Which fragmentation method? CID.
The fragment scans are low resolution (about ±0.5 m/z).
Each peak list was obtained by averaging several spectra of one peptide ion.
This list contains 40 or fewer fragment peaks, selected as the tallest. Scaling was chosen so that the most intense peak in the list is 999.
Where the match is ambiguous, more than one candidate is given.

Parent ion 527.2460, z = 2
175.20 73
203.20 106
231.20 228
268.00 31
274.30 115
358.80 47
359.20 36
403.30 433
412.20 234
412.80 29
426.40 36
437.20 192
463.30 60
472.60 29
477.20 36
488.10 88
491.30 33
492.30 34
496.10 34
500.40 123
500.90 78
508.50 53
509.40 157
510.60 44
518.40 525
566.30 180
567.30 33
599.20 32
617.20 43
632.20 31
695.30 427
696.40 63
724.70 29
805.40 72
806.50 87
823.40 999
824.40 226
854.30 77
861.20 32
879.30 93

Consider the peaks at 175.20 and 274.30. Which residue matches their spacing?
Gap 99.10: valine (V), residue mass 99.07.

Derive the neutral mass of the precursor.
(m/z − 1.00728) × 2 = 1052.477 Da.

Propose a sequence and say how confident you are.
TEQEEYVR, confident

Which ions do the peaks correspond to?
175.20 → y1+
203.20 → a2+
231.20 → b2+
274.30 → y2+
359.20 → b3+
403.30 → y6-H2O++
412.20 → y6++
437.20 → y3+
488.10 → b4+
518.40 → parent-H2O++
566.30 → y4+
567.30 → y4+ isotope
599.20 → b5-H2O+
617.20 → b5+
695.30 → y5+
696.40 → y5+ isotope
805.40 → y6-H2O+
806.50 → y6-NH3+
823.40 → y6+
824.40 → y6+ isotope
861.20 → b7-H2O+
879.30 → b7+

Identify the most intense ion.
What appears at m/z 823.40 is y6+, namely the last 6 residues (QEEYVR), charge 1+.

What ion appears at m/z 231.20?
Ion: b2+. m/z: 231.20. Corresponds to the first 2 residues (TE), charge 1+.